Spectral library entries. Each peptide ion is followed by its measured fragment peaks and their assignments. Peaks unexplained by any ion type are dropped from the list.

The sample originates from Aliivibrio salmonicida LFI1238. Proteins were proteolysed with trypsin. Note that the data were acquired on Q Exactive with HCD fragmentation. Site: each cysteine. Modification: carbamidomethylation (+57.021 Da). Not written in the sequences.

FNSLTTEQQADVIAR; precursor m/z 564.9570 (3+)
- x 120.081 height 70 ann F immonium
- x 158.092 height 11 ann y1-NH3+
- x 159.076 height 7 ann int(AD-CO)
- x 173.128 height 10 ann int(SL-CO)
- x 175.119 height 51 ann y1+
- x 185.092 height 13 ann int(TT-H2O)
- x 187.071 height 13 ann int(AD)
- x 201.123 height 11 ann int(SL)
- x 203.103 height 11 ann int(TT)
- x 213.087 height 8 ann int(TE-H2O)
- x 215.139 height 14 ann int(LT)
- x 229.129 height 13 ann y2-NH3+
- x 231.097 height 10 ann int(TE)
- x 240.098 height 31 ann int(EQ-H2O)
- x 245.092 height 12 ann b2-NH3+
- x 246.156 height 26 ann y2+
- x 257.125 height 9 ann int(QQ)
- x 258.108 height 11 ann int(EQ)
- x 262.118 height 34 ann b2+
- x 286.139 height 7 ann int(ADV)
- x 331.140 height 21 ann b3-H2O+
- x 342.214 height 8 ann y3-NH3+
- x 349.151 height 19 ann b3+
- x 359.156 height 7 ann int(TEQ)
- x 359.240 height 47 ann y3+
- x 377.713 height 11 ann y7-H2O++
- x 441.743 height 14 ann y8-H2O++
- x 458.308 height 65 ann y4+
- x 573.334 height 74 ann y5+
- x 644.372 height 82 ann y6+
- x 755.405 height 15 ann y7-NH3+
- x 772.430 height 100 ann y7+
- x 883.463 height 27 ann y8-NH3+
- x 900.491 height 10 ann y8+
Reliability: 0.99

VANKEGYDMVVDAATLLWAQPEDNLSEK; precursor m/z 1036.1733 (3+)
- x 215.102 height 4 ann int(VD)
- x 215.139 height 4 ann int(TL)
- x 226.118 height 8 ann int(QP)
- x 227.102 height 4 ann int(PE)
- x 243.145 height 4 ann int(NK)
- x 258.123 height 6 ann int(WA)
- x 258.144 height 5 ann y2-H2O+
- x 276.155 height 3 ann y2+
- x 285.155 height 3 ann b3+
- x 286.139 height 6 ann int(VDA)
- x 300.170 height 8 ann int(LW)
- x 336.119 height 4 ann int(GYD)
- x 342.129 height 7 ann int(PED)
- x 346.143 height 4 ann int(DMV)
- x 355.161 height 4 ann int(QPE)
- x 357.176 height 3 ann int(VDAA)
- x 359.155 height 3 ann int(DAAT)
- x 363.187 height 17 ann y3+
- x 386.182 height 5 ann int(WAQ)
- x 413.251 height 5 ann b4+
- x 456.172 height 7 ann int(PEDN)
- x 476.271 height 6 ann y4+
- x 504.726 height 5 ann b9++
- x 521.244 height 3 ann y9-H2O++
- x 542.295 height 6 ann b5+
- x 554.261 height 7 ann b10++
- x 569.256 height 11 ann int(PEDNL)
- x 590.314 height 18 ann y5+
- x 661.307 height 14 ann b12++
- x 696.826 height 6 ann b13++
- x 705.341 height 9 ann y6+
- x 762.378 height 6 ann b7+
- x 773.863 height 11 ann b15-H2O++
- x 782.869 height 4 ann b15++
- x 834.382 height 4 ann y7+
- x 877.405 height 11 ann b8+
- x 913.428 height 6 ann y8-H2O+
- x 914.416 height 6 ann y8-NH3+
- x 931.436 height 100 ann y8+
- x 1008.444 height 14 ann b9+
- x 1041.483 height 11 ann y9-H2O+
- x 1042.470 height 33 ann y9-NH3+
- x 1059.495 height 11 ann y9+
- x 1107.513 height 15 ann b10+
- x 1130.531 height 40 ann y10+
- x 1206.583 height 8 ann b11+
- x 1316.611 height 36 ann y11+
- x 1321.605 height 4 ann b12+
- x 1429.694 height 15 ann y12+
- x 1463.681 height 3 ann b14+
- x 1546.719 height 3 ann b15-H2O+
Reliability: 0.99

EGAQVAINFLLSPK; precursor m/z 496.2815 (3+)
- x 120.081 height 100 ann F immonium
- x 129.066 height 4 ann int(GA)
- x 129.102 height 23 ann y1-H2O+
- x 130.086 height 9 ann y1-NH3+
- x 143.118 height 6 ann int(VA-CO)
- x 147.113 height 21 ann y1+
- x 157.097 height 5 ann y3-H2O++
- x 157.133 height 13 ann int(AI-CO)
- x 171.113 height 6 ann int(VA)
- x 173.128 height 6 ann int(LS-CO)
- x 183.113 height 6 ann int(LS-H2O)
- x 185.092 height 5 ann int(SP)
- x 185.128 height 6 ann int(AI)
- x 187.071 height 4 ann b2+
- x 200.103 height 13 ann int(AQ)
- x 200.139 height 4 ann int(QV-CO)
- x 201.123 height 6 ann int(LS)
- x 226.155 height 14 ann y2-H2O+
- x 228.134 height 14 ann int(QV)
- x 233.165 height 9 ann int(FL-CO)
- x 234.124 height 13 ann int(NF-CO)
- x 240.098 height 8 ann b3-H2O+
- x 244.165 height 73 ann y2+
- x 257.124 height 22 ann int(GAQ)
- x 258.108 height 12 ann b3+
- x 261.158 height 8 ann int(FL)
- x 262.118 height 10 ann int(NF)
- x 299.171 height 7 ann int(AQV)
- x 331.197 height 44 ann y3+
- x 356.192 height 4 ann int(GAQV)
- x 368.156 height 29 ann b4-H2O+
- x 375.202 height 14 ann int(INF)
- x 386.167 height 12 ann b4+
- x 426.271 height 14 ann y4-H2O+
- x 444.281 height 26 ann y4+
- x 467.224 height 27 ann b5-H2O+
- x 485.235 height 13 ann b5+
- x 538.262 height 16 ann b6-H2O+
- x 556.272 height 14 ann b6+
- x 557.365 height 21 ann y5+
- x 704.433 height 17 ann y6+
- x 801.452 height 4 ann y7-NH3+
- x 818.476 height 18 ann y7+
- x 931.557 height 4 ann y8+
Reliability: 0.99

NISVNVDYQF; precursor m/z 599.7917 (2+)
- x 84.045 height 26 ann Q-NH3 immonium
- x 86.097 height 84 ann L/I immonium
- x 87.056 height 11 ann a1+
- x 88.040 height 9 ann D immonium
- x 101.071 height 32 ann Q immonium
- x 120.081 height 73 ann F immonium
- x 136.076 height 100 ann Y immonium
- x 159.113 height 6 ann int(SV-CO)
- x 166.086 height 45 ann y1+
- x 173.128 height 15 ann int(IS-CO)
- x 183.113 height 11 ann int(IS-H2O)
- x 186.124 height 8 ann int(VN-CO)
- x 187.108 height 8 ann int(SV)
- x 200.139 height 75 ann a2+
- x 201.123 height 8 ann int(IS)
- x 214.118 height 17 ann int(VN)
- x 228.134 height 32 ann b2+
- x 251.102 height 20 ann int(DY-CO)
- x 276.134 height 19 ann y2-H2O+
- x 277.118 height 17 ann y2-NH3+
- x 279.097 height 6 ann int(DY)
- x 292.129 height 11 ann int(YQ)
- x 294.145 height 5 ann y2+
- x 297.156 height 19 ann b3-H2O+
- x 301.150 height 14 ann int(SVN)
- x 315.165 height 5 ann b3+
- x 329.145 height 13 ann int(NVD)
- x 396.224 height 10 ann b4-H2O+
- x 400.219 height 4 ann int(SVNV)
- x 528.277 height 4 ann b5+
- x 610.318 height 3 ann b6-NH3+
- x 627.346 height 5 ann b6+
- x 742.372 height 3 ann b7+
Reliability: 0.99

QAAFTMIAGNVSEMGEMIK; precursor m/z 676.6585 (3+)
- x 147.113 height 26 ann y1+
- x 172.072 height 18 ann int(GN)
- x 172.108 height 7 ann a2+
- x 182.092 height 7 ann b2-H2O+
- x 185.128 height 7 ann int(IA)
- x 187.071 height 13 ann int(GE)
- x 189.087 height 7 ann int(SE-CO)
- x 200.103 height 14 ann b2+
- x 217.082 height 14 ann int(SE)
- x 231.113 height 10 ann int(FT-H2O)
- x 233.095 height 11 ann int(TM)
- x 243.109 height 25 ann int(AGN)
- x 249.123 height 7 ann int(FT)
- x 260.197 height 18 ann y2+
- x 271.140 height 18 ann b3+
- x 302.150 height 9 ann int(AFT-H2O)
- x 318.112 height 33 ann int(EMG)
- x 320.160 height 7 ann int(AFT)
- x 373.188 height 18 ann int(MIAG)
- x 391.237 height 22 ann y3+
- x 449.152 height 10 ann int(MGEM)
- x 501.246 height 13 ann b5-H2O+
- x 502.227 height 13 ann b5-NH3+
- x 519.257 height 9 ann b5+
- x 577.301 height 34 ann y5+
- x 632.286 height 35 ann b6-H2O+
- x 650.297 height 33 ann b6+
- x 708.341 height 37 ann y6+
- x 745.370 height 17 ann b7-H2O+
- x 763.380 height 12 ann b7+
- x 819.372 height 7 ann y7-H2O+
- x 837.383 height 23 ann y7+
- x 924.416 height 100 ann y8+
- x 987.469 height 7 ann b10-H2O+
- x 1023.485 height 11 ann y9+
- x 1177.527 height 7 ann y11-NH3+
- x 1194.548 height 14 ann y11+
- x 1265.583 height 7 ann y12+
Reliability: 0.99